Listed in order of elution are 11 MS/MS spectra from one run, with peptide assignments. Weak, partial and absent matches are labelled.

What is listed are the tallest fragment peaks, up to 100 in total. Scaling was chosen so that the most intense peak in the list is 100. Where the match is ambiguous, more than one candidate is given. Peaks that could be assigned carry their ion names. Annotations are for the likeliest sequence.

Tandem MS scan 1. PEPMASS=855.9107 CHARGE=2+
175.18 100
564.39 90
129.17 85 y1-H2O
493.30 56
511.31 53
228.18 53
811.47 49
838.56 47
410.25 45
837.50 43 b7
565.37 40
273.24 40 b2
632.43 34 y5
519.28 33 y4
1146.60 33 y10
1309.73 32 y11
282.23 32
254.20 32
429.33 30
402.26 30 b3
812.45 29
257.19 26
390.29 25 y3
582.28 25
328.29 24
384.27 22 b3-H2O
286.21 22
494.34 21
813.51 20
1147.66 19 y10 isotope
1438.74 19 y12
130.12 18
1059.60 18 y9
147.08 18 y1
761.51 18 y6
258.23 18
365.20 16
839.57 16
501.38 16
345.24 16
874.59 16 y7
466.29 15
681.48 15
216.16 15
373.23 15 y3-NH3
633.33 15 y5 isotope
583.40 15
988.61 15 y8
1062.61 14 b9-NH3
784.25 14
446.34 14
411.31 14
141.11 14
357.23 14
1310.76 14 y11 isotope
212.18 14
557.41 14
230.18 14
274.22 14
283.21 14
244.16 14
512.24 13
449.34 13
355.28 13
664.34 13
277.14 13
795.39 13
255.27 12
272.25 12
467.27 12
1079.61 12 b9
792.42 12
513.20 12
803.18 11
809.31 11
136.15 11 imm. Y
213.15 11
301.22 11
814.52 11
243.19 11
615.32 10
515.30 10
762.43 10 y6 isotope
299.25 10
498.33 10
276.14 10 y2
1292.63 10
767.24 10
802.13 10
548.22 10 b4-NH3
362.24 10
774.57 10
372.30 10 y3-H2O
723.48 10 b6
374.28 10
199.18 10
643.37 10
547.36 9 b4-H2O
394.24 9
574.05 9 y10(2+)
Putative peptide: (+57.02)-SKEYSANLEIENEK - 70%

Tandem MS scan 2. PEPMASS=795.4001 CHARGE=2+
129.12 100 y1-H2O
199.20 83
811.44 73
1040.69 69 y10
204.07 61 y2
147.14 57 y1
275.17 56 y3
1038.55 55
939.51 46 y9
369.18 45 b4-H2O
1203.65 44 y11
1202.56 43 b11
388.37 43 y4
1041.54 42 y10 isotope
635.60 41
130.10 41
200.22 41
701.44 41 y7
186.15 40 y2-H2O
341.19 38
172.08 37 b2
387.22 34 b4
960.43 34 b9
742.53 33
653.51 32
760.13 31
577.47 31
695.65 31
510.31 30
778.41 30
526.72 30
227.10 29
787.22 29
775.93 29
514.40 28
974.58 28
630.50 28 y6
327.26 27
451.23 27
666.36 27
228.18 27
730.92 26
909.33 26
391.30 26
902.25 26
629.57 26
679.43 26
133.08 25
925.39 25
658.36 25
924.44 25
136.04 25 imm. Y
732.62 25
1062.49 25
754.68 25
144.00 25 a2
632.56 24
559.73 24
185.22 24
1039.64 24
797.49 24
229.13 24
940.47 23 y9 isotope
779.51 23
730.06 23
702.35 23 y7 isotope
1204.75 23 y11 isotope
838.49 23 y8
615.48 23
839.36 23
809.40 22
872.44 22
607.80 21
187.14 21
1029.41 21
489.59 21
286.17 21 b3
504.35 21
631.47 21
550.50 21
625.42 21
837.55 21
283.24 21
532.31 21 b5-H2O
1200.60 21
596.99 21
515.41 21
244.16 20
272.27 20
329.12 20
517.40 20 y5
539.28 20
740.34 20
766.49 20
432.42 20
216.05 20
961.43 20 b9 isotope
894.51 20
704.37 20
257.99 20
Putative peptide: (+57.02)-GGNTYTTHALELAGK - 70%

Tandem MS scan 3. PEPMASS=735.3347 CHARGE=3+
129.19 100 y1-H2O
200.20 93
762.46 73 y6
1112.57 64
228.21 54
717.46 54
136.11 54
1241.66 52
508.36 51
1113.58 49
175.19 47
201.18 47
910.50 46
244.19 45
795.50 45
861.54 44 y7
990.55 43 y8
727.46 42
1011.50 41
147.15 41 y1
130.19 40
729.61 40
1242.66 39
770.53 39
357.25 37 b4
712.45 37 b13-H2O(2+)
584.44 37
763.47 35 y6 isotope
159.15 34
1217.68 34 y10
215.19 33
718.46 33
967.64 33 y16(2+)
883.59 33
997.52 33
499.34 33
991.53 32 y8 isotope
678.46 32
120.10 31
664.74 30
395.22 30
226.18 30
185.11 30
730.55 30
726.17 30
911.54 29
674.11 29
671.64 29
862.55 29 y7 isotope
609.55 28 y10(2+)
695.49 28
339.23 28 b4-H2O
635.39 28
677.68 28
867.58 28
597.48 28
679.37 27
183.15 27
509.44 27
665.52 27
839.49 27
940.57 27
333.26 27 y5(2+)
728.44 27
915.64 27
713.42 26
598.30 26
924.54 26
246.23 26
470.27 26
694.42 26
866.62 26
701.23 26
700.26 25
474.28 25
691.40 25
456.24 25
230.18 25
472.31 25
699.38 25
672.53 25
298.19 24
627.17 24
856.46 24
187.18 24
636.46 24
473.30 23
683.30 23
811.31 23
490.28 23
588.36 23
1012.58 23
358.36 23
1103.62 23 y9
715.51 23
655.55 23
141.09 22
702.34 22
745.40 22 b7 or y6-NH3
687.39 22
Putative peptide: DGPSNNC(+57.02)IQNLEVPRDC(+57.02)SK picked at isotope +1 - 98%
Modified residues: carbamidomethylation on C7 and carbamidomethylation on C17
Explained intensity: 20%
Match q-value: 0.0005

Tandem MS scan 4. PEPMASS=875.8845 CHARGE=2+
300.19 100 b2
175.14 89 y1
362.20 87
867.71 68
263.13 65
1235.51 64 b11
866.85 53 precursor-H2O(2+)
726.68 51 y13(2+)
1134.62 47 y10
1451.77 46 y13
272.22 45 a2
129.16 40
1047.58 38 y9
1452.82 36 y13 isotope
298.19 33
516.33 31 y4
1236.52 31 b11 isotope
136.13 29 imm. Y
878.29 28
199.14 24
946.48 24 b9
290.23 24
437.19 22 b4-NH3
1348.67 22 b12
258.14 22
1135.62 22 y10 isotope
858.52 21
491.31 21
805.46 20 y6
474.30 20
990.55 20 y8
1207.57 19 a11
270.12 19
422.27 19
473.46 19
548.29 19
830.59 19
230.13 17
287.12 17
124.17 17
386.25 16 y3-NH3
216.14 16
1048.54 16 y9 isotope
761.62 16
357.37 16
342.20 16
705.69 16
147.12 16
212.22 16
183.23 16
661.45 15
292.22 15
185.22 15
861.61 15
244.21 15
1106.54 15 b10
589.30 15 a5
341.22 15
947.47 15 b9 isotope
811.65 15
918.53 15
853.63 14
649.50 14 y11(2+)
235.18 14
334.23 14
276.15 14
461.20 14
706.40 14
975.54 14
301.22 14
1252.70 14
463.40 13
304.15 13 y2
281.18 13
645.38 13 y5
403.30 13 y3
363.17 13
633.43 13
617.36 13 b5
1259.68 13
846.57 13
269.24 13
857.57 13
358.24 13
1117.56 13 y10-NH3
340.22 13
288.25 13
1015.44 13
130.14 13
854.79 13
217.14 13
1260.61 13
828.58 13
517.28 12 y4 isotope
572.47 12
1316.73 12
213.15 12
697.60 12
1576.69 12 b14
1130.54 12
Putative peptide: C(+39.99)RPGYSGNAC(+57.02)EIVER - 75%

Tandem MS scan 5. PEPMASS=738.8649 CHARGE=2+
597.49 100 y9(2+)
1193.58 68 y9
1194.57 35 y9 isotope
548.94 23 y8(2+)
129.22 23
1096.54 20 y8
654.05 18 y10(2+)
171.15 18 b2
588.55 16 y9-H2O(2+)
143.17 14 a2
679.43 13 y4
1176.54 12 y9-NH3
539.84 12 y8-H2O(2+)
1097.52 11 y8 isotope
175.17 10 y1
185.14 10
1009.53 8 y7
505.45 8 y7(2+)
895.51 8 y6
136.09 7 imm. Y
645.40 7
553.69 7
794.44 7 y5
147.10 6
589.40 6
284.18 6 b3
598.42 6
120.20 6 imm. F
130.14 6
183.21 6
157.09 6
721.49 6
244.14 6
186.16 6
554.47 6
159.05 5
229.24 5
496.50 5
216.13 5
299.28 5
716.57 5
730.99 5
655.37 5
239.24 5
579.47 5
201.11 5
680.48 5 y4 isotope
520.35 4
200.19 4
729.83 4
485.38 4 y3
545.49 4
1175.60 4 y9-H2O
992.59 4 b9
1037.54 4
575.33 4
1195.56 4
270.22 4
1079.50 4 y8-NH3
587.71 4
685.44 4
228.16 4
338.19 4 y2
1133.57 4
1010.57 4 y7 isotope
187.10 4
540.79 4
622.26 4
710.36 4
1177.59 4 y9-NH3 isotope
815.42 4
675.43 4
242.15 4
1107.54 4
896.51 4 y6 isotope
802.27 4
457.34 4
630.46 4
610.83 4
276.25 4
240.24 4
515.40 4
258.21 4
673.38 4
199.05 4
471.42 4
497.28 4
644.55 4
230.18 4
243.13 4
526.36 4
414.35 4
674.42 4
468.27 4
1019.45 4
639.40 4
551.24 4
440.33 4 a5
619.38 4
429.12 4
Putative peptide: GLLPSNTDH(+57.02)FYR - 75%

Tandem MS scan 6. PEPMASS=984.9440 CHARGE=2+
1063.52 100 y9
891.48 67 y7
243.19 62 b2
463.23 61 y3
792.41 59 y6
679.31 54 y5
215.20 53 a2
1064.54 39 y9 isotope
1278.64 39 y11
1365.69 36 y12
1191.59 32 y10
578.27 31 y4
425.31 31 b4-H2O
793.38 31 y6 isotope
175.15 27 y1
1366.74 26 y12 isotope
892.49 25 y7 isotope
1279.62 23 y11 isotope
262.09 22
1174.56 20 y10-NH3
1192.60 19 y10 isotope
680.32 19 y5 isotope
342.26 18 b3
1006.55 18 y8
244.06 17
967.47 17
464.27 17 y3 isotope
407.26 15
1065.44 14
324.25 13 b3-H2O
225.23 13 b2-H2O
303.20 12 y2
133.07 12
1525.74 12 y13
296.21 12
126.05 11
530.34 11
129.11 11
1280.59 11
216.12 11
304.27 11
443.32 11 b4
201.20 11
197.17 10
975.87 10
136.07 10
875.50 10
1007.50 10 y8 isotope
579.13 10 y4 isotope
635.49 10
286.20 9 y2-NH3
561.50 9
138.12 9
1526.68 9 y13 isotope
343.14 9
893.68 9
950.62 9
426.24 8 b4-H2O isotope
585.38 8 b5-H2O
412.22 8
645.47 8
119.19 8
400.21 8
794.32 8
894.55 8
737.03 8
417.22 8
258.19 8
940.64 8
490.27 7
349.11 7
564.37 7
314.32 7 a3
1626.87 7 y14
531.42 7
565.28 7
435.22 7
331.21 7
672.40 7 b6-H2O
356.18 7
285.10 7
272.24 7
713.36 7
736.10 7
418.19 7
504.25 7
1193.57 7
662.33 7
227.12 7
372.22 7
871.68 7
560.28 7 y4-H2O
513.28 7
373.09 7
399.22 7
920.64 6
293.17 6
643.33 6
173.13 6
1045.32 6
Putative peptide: ELVTC(+57.02)SSQGDVLTDC(+57.02)QR picked at isotope +1 - 99%
Modified residues: carbamidomethylation on C5 and carbamidomethylation on C15
Explained intensity: 66%
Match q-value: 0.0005

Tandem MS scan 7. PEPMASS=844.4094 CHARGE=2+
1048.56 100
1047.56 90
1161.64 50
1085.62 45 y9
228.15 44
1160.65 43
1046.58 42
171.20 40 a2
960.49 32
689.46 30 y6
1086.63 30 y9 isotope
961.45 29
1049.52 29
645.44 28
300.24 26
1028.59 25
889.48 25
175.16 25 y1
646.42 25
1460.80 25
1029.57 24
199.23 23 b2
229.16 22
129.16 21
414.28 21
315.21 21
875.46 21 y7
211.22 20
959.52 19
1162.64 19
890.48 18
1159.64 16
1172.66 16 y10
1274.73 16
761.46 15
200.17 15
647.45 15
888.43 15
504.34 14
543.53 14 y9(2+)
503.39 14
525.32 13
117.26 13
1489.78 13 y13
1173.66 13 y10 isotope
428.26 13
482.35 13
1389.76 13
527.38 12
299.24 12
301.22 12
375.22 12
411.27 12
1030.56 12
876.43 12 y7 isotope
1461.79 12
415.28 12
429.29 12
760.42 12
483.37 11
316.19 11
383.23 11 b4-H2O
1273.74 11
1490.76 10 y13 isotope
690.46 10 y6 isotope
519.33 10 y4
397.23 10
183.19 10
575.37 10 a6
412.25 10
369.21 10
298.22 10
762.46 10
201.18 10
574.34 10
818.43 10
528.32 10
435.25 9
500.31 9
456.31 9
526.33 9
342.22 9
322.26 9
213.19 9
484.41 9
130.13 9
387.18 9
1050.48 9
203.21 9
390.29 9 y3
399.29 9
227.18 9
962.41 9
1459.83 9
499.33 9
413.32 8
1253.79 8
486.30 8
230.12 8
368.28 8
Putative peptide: VVSDDSPIE(+57.02)GLEQSR - 35%

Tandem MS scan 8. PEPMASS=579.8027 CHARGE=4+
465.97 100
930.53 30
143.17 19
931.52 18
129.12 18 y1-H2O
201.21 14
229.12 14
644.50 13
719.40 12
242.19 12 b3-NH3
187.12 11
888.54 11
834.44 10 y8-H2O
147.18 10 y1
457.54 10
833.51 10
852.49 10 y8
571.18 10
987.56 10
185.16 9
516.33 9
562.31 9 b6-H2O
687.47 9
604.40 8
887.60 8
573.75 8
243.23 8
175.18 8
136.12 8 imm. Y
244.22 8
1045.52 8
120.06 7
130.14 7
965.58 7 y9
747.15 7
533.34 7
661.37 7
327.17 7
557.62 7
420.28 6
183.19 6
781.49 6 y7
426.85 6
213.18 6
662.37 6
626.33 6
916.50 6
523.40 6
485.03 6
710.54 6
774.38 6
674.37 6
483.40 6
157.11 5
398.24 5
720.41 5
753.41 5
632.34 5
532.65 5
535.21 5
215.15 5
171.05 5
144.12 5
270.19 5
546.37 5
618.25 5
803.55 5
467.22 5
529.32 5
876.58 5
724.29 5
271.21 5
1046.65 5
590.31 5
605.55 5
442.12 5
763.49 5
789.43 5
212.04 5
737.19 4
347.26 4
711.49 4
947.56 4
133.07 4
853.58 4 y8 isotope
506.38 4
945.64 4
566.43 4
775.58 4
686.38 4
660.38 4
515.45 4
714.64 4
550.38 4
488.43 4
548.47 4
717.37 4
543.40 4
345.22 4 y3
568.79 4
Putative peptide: GSNYGTSKDEVIVLAAHIDTPK picked at isotope +1 - 99%
Modified residues: none
Explained intensity: 12%
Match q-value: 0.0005

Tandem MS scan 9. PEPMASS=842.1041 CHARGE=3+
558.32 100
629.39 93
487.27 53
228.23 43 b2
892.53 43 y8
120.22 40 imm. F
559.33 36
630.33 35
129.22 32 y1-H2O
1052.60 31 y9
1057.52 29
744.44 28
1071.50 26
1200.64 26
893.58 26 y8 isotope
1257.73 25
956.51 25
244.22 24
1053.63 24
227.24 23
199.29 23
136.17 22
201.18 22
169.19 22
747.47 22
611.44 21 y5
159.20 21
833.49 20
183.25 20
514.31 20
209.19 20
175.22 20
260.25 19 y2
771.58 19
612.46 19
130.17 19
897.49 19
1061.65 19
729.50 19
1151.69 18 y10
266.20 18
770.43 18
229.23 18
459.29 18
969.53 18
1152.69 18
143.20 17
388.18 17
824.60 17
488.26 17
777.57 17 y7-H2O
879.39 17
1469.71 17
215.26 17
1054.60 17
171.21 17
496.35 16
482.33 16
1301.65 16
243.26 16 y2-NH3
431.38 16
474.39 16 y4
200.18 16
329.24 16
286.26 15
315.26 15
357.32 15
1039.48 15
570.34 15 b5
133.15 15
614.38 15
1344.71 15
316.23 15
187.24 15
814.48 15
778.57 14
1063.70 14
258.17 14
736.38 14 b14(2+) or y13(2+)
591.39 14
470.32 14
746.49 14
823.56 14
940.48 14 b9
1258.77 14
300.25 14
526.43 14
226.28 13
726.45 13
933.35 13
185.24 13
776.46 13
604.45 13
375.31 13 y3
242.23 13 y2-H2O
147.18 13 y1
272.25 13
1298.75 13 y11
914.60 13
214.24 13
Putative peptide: INVNEAQNGLTAFVC(+57.02)PALHVDLK picked at isotope +1 - 95%
Modified residues: carbamidomethylation on C15
Explained intensity: 20%
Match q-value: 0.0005

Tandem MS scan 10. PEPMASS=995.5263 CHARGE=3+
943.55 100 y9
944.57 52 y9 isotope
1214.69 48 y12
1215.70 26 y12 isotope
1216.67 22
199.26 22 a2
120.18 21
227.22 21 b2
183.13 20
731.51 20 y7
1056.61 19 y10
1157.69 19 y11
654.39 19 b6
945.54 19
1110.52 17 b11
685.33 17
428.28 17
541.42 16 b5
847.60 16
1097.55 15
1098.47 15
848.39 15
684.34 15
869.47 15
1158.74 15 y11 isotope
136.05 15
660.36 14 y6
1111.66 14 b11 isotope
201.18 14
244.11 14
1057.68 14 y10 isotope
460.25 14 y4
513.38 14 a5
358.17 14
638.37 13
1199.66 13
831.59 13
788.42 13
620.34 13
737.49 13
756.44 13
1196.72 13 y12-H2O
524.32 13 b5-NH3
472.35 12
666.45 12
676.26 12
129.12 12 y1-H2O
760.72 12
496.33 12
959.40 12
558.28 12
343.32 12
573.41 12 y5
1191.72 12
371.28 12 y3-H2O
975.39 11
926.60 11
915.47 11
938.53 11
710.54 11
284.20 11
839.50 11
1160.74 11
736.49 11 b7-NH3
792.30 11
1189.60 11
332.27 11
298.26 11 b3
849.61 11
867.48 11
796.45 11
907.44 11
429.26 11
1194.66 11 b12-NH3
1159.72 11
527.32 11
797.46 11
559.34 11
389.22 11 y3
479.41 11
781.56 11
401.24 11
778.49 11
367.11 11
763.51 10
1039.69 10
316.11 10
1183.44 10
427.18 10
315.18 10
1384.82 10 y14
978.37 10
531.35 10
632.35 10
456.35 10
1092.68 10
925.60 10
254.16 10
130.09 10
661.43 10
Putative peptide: LIAENLVDNGATLQM(+15.99)GIGTIPDASLAELK picked at isotope +1 - 98%
Modified residues: oxidation on M15
Explained intensity: 39%
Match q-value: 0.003

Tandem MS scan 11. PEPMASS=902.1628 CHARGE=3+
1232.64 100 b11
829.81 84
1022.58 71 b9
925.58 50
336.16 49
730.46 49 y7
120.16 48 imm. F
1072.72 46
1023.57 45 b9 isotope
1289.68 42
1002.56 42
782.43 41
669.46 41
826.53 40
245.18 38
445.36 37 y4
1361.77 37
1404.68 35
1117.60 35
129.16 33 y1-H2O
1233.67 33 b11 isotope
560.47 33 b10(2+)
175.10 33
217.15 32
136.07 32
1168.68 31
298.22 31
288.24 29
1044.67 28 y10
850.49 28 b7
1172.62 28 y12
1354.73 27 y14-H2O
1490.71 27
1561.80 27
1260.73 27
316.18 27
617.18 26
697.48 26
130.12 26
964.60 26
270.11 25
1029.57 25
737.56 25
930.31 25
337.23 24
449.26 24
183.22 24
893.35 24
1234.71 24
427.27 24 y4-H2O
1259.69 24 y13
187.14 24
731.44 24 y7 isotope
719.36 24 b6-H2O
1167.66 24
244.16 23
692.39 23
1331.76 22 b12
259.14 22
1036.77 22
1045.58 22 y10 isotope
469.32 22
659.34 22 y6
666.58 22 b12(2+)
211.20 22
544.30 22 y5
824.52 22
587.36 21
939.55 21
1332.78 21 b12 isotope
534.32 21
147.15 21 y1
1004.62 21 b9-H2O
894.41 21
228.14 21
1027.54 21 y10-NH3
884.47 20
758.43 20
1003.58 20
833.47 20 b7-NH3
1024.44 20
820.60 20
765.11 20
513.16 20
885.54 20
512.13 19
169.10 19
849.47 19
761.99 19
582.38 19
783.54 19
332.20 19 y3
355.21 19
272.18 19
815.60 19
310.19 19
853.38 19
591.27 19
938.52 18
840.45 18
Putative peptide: KFEQGFITAPLVLSGANTVADVLNAK picked at isotope +1 - 99%
Modified residues: none
Explained intensity: 32%
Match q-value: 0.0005

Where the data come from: Sample origin: Exaiptasia diaphana. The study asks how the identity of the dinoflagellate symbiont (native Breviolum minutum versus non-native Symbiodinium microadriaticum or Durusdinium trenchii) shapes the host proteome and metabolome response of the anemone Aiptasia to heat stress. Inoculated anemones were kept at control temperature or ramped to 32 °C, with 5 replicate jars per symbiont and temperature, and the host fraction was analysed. Conditions of this sample: material: host tissue fraction (symbionts removed). Protease: trypsin. Acquisition details: instrument Orbitrap Fusion Lumos, fragmentation HCD. Fragments were measured at unit resolution, so match them within 0.5 m/z.